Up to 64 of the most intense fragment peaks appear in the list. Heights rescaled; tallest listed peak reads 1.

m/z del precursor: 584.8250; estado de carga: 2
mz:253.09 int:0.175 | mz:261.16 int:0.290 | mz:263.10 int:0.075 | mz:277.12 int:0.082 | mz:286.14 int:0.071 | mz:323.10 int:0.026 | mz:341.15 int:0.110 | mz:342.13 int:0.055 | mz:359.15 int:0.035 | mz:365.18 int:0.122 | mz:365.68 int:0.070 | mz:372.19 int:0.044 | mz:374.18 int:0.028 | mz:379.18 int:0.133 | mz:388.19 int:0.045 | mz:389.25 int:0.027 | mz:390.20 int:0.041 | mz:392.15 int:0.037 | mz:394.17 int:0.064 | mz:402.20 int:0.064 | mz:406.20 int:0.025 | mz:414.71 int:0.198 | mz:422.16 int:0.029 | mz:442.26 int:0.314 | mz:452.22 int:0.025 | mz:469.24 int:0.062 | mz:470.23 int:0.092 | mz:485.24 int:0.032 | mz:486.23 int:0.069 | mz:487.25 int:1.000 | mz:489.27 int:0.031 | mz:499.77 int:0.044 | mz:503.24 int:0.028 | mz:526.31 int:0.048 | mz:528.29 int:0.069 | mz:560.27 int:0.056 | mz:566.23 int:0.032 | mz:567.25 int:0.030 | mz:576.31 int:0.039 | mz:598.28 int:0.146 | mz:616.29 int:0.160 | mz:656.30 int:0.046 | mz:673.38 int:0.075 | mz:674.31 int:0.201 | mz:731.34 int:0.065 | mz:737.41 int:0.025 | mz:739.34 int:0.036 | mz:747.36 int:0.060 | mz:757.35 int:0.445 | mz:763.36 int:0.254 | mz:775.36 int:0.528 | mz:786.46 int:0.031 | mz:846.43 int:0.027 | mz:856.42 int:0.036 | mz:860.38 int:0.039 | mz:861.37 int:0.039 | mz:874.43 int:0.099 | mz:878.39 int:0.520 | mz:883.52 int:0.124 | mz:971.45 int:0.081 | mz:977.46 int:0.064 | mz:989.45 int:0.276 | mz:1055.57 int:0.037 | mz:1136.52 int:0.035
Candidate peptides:
  LGDPLFHNKK (0.90)
PTMs: none
Molecular formula: C54H85N15O14
Calculated mass: 1167.6400 Da
Precursor mass error: -3.9 ppm
Explained intensity: 14%
Backbone bonds with an ion: 7 of 9
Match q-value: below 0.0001
Protein: Uncharacterized protein (MXAN_2100, Q1DAJ5)
Protein positions: 115-124
Measured neutral mass: 1167.635 Da
Residues whose order the peaks leave open: N8-K10
Annotated peaks: y3 (389.25), y4 (526.31), y5 (673.38), y6 (786.46), y7 (883.52), y7^2 (442.26), y8^2 (499.77), y9 (1055.57), y9^2 (528.29), b3 (286.14), b4-H2O (365.18), precursor-NH3^2 (576.31)
Apparently also in the isolation window: KGTDTGGGTVDFEPENK, 3+, precursor 584.61. Ions: y2 (261.16), y3 (390.20), b4 (402.20), y4 (487.25), b5 (503.24), b6 (560.27), y5 (616.29), y6 (763.36), b9 (775.36), b10 (874.43), y7 (878.39), y8 (977.46), b11 (989.45), b12 (1136.52)

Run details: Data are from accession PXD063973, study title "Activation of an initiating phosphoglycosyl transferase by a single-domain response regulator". The sample under study is from Myxococcus xanthus DK 1622. Conditions of this sample: strain: DK1622 background; material: cells. Digestion protease: trypsin. The mass spectrometer used was Orbitrap Exploris 480, with HCD as the fragmentation method.